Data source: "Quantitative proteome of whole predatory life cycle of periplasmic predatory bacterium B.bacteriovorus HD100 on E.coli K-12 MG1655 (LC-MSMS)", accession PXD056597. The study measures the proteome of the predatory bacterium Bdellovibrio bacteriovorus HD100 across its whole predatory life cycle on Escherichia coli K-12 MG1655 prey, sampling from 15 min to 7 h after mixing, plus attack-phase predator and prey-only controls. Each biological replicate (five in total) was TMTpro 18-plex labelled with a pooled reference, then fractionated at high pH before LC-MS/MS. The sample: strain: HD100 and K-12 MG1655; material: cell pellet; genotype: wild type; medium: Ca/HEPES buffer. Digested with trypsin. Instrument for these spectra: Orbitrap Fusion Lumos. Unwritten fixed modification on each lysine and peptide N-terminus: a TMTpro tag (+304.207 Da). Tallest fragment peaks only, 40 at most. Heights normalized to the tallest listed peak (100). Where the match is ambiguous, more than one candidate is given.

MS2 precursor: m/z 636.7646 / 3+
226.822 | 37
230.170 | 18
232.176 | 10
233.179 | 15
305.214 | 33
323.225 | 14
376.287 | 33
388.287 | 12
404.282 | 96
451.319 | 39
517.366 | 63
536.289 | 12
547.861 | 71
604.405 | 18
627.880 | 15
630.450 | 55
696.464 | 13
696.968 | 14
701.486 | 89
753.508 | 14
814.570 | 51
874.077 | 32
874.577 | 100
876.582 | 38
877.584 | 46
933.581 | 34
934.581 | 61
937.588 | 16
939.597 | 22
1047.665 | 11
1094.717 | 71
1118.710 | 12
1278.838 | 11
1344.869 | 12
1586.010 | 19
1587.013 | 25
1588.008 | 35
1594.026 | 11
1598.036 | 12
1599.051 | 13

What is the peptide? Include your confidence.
{"VILALPNKK": "99%"}

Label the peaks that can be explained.
y(1)+ at 451.319; y(4)+ at 1094.717; y(4)++ at 547.861; y(5)++ at 604.405; y(6)+ at 1278.838; y(7)++ at 696.464; b(1)+ at 404.282; b(2)+ at 517.366; b(3)+ at 630.450; b(4)+ at 701.486; b(5)+ at 814.570; a(1)+ at 376.287; cleaved tag at 305.214; y(7)++ isotope at 696.968

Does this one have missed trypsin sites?
The peptide has 1, after K8.